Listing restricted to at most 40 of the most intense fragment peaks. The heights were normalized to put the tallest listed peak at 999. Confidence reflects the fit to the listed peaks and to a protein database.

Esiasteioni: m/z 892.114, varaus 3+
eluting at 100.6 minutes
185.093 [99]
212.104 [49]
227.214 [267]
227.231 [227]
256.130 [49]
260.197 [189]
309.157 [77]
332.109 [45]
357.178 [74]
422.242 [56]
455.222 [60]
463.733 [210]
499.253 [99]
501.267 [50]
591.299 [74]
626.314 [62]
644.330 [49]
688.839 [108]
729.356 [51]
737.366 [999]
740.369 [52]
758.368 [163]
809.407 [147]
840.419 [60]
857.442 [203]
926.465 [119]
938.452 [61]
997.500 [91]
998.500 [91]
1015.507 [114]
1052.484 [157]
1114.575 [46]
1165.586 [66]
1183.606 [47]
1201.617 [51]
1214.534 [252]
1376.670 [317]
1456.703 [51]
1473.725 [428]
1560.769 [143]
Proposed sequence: SPATSSLNVSAVSPPNLNEAFSEDLK (confidence 99%)
Formula: C115H184N30O43; Share of listed intensity explained: 77%; Backbone bonds with an ion: 16 of 25; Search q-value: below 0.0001; Organism: Danio rerio; Order taken from the database: S1-P2, S5-L7, S10-A11, P15-N16, A20-F21, S22-D24, L25-K26
Labelled peaks: 185.093 = b2, 212.104 = internal-PN, 256.130 = b3, 260.197 = y2, 309.157 = internal-PPN, 332.109 = internal-SED, 357.178 = b4, 422.242 = internal-PPNL, 591.299 = y5, 626.314 = b7-H2O, 644.330 = b7, 688.839 = y12++, 737.366 = y13++, 758.368 = b8, 809.407 = y7, 840.419 = b9-NH3, 857.442 = b9, 926.465 = b10-H2O, 938.452 = y8, 997.500 = b11-H2O, 998.500 = b11-H2O M+1, 1015.507 = b11, 1052.484 = y9, 1114.575 = b12, 1165.586 = y10, 1183.606 = b13-H2O, 1201.617 = b13, 1376.670 = y12, 1456.703 = y13-NH3, 1473.725 = y13, 1560.769 = y14

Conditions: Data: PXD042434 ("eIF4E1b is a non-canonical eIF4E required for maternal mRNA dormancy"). Organism: Danio rerio. The sample was digested using trypsin. Frag. method: HCD.